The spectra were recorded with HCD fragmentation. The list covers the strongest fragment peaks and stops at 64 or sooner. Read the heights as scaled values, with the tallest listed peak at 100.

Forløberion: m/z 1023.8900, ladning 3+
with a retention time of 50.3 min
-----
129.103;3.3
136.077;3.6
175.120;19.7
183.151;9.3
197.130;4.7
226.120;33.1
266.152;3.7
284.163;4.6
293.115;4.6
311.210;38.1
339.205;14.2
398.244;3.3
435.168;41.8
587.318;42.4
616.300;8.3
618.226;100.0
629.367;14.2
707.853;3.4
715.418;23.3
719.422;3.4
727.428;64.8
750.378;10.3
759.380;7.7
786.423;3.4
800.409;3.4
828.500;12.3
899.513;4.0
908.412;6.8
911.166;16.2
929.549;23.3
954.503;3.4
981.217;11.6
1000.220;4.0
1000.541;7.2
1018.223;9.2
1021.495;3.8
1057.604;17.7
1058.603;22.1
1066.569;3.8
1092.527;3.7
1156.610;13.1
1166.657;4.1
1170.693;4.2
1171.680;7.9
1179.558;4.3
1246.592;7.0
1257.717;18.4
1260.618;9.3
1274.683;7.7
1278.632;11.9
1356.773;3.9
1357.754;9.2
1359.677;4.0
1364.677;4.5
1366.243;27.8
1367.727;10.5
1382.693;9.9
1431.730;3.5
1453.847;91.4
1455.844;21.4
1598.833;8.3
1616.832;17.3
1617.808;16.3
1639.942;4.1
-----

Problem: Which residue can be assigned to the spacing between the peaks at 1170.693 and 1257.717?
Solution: The two peaks differ by 87.024; this matches serine (S), residue mass 87.032.

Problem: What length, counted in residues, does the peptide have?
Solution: Its length is 29 residues.

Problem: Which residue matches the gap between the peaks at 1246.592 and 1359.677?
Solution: The spacing of 113.085 matches leucine or isoleucine (L/I), whose residue mass is 113.084.

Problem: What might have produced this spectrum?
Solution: AGPLPSSESKYEIASVPVSLQTLKPVTDR
ID confidence: 0.90

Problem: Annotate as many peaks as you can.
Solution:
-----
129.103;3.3 ?
136.077;3.6 imm(Y)
175.120;19.7 y1
183.151;9.3 ?
197.130;4.7 int(VP)
226.120;33.1 b3
266.152;3.7 int(SVP-H2O)
284.163;4.6 int(SVP)
293.115;4.6 int(YE)
311.210;38.1 a4
339.205;14.2 b4
398.244;3.3 ?
435.168;41.8 ?
587.318;42.4 y5
616.300;8.3 int(PSSESK)
618.226;100.0 ?
629.367;14.2 y11++
707.853;3.4 ?
715.418;23.3 y6
719.422;3.4 ?
727.428;64.8 y13++
750.378;10.3 b15-H2O++
759.380;7.7 b15++
786.423;3.4 ?
800.409;3.4 b16-NH3++
828.500;12.3 y7
899.513;4.0 ?
908.412;6.8 ?
911.166;16.2 ?
929.549;23.3 y8
954.503;3.4 b10
981.217;11.6 ?
1000.220;4.0 y28+++
1000.541;7.2 ?
1018.223;9.2 prec-NH3+++
1021.495;3.8 ?
1057.604;17.7 y9
1058.603;22.1 y19++
1066.569;3.8 ?
1092.527;3.7 ?
1156.610;13.1 ?
1166.657;4.1 ?
1170.693;4.2 y10
1171.680;7.9 ?
1179.558;4.3 ?
1246.592;7.0 b12
1257.717;18.4 y11
1260.618;9.3 ?
1274.683;7.7 ?
1278.632;11.9 ?
1356.773;3.9 y12
1357.754;9.2 ?
1359.677;4.0 b13
1364.677;4.5 ?
1366.243;27.8 y25++
1367.727;10.5 ?
1382.693;9.9 ?
1431.730;3.5 ?
1453.847;91.4 y13
1455.844;21.4 ?
1598.833;8.3 b16-H2O
1616.832;17.3 b16
1617.808;16.3 ?
1639.942;4.1 y15
-----